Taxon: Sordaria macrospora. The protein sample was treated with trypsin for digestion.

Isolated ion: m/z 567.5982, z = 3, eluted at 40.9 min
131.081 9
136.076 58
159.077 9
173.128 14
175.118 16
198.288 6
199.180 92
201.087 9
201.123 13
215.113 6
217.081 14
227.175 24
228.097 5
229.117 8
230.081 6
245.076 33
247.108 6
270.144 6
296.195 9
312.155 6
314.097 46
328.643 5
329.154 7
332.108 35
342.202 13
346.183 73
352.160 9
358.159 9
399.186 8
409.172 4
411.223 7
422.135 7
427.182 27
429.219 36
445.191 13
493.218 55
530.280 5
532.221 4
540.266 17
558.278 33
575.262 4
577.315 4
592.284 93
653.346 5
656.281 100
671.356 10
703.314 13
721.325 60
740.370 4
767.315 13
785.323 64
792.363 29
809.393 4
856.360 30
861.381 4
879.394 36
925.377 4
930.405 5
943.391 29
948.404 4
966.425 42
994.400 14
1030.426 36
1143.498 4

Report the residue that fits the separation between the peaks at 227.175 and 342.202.
It works out to 115.027, which fits aspartate (D) (residue mass 115.027).

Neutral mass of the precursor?
A neutral mass of 1699.773 Da follows from (m/z − 1.00728) × 3.

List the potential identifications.
LIDESLSSAEYM[Oxidation]GNR - secure, 99%

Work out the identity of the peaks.
175.118: y1
346.183: y3
493.218: y4
656.281: y5
328.643: y5++
785.323: y6
856.360: y7
943.391: y8
1030.426: y9
1143.498: y10
227.175: b2
342.202: b3
558.278: b5
671.356: b6
329.154: y3-NH3
429.219: y4-CH4SO
592.284: y5-CH4SO
721.325: y6-CH4SO
767.315: y6-H2O
792.363: y7-CH4SO
879.394: y8-CH4SO
925.377: y8-H2O
966.425: y9-CH4SO
540.266: b5-H2O
653.346: b6-H2O
199.180: a2
530.280: a5
131.081: SA-CO internal
159.077: SA internal
173.128: SL-CO internal
201.087: AE internal
201.123: SL internal
217.081: ES internal
229.117: ID internal
245.076: DE internal
314.097: DES-H2O internal
332.108: DES internal
358.159: IDE internal
445.191: IDES internal
136.076: immonium Y

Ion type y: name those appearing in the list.
y1, y3, y4, y5, y6, y7, y8, y9 and y10.

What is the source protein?
Adenylyl cyclase-associated protein (SMACR_01847, A0A8S9A8E0), residues 182 to 196.